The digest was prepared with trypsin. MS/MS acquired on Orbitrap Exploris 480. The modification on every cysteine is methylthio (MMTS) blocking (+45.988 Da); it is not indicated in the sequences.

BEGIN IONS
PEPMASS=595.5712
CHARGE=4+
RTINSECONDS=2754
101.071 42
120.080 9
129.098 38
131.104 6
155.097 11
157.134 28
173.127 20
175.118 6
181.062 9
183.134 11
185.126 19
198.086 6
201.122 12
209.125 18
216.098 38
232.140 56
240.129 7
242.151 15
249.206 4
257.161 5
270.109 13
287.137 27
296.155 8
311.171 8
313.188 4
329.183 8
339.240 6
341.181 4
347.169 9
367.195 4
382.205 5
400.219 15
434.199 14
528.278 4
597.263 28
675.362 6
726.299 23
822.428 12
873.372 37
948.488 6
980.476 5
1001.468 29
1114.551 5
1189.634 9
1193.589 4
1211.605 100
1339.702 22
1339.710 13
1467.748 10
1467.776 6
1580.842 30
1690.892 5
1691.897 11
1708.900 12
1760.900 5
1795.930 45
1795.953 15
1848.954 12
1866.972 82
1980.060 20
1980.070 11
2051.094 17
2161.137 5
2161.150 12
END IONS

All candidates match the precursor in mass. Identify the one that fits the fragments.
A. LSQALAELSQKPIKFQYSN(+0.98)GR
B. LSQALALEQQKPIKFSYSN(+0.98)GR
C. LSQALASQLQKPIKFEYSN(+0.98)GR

Pick C, LSQALASQLQKPIKFEYSN(+0.98)GR. Matches (b and y ions) = 12 for A, 12 for B and 21 for C.

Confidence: 0.99
Fragment ions: 175.118 (y_1) | 232.140 (y_2) | 347.169 (y_3) | 434.199 (y_4) | 597.263 (y_5) | 726.299 (y_6) | 873.372 (y_7) | 1001.468 (y_8) | 1114.551 (y_9) | 1211.605 (y_10) | 1339.702 (y_11) | 1467.748 (y_12) | 1580.842 (y_13) | 1708.900 (y_14) | 1795.930 (y_15) | 1866.972 (y_16) | 1980.060 (y_17) | 2051.094 (y_18) | 201.122 (b_2) | 329.183 (b_3) | 400.219 (b_4) | 1193.589 (y_10-H2O) | 1690.892 (y_14-H2O) | 1848.954 (y_16-H2O) | 2161.137 (y_19-H2O) | 311.171 (b_3-H2O) | 382.205 (b_4-H2O) | 173.127 (a_2) | 157.134 (internal AL-CO) | 185.126 (internal AL) | 198.086 (internal SQ-H2O) | 216.098 (internal SQ) | 242.151 (internal QL) | 257.161 (internal QK) | 287.137 (internal SQA) | 313.188 (internal QAL) | 339.240 (internal KPI) | 101.071 (Q immonium) | 120.080 (F immonium)